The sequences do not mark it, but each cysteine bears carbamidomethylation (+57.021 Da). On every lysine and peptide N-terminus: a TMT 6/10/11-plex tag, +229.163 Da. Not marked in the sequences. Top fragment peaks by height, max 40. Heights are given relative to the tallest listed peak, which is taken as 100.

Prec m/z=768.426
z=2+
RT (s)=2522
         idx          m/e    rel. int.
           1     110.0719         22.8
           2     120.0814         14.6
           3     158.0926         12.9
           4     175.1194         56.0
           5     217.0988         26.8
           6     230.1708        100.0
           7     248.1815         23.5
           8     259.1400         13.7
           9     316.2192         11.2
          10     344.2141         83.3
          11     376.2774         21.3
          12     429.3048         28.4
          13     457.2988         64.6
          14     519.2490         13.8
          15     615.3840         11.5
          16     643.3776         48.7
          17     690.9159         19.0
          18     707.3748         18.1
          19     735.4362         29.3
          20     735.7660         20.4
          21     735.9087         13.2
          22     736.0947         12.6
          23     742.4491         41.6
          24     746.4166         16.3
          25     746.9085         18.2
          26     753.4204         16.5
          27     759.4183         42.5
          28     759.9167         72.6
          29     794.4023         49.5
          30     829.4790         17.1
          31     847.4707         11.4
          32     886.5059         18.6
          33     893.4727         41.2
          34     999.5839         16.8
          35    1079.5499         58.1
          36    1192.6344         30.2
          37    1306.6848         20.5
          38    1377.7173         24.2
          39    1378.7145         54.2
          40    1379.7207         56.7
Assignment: NLWVSGLSSSTR
Conf.: firm
Runners-up: none found
Modifications: only the fixed ones; Theoretical neutral mass: 1534.8306 Da; Share of listed intensity explained: 67%; Bonds covered: 8 of 11; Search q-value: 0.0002; Precursor neutral mass: 1534.837 Da; Residues whose order the peaks leave open: S8-T11
Explained peaks: 175.12: y1 | 707.37: y7 | 794.40: y8 | 893.47: y9 | 1079.55: y10 | 1192.63: y11 | 344.21: b1 | 457.30: b2 | 643.38: b3 | 742.45: b4 | 829.48: b5 | 886.51: b6 | 999.58: b7 | 158.09: y1-NH3 | 259.14: y2-NH3 | 519.25: y5-H2O | 316.22: a1 | 429.30: a2 | 615.38: a3 | 759.42: parent-H2O^2 | 759.92: parent-NH3^2 | 230.17: tag ion

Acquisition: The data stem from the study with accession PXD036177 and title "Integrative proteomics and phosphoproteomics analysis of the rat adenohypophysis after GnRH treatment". Taxonomy: Rattus norvegicus. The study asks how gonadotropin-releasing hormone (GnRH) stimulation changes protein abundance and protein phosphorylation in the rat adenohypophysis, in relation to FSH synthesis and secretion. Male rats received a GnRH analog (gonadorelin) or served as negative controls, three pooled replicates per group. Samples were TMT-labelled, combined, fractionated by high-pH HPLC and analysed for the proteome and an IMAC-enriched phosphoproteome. The sample: material: adenohypophysis; multiplexed conditions: negative control and GnRH (gonadorelin) treated. Cleaved with trypsin. The instrument in this experiment was Q Exactive HF; ions were fragmented by HCD.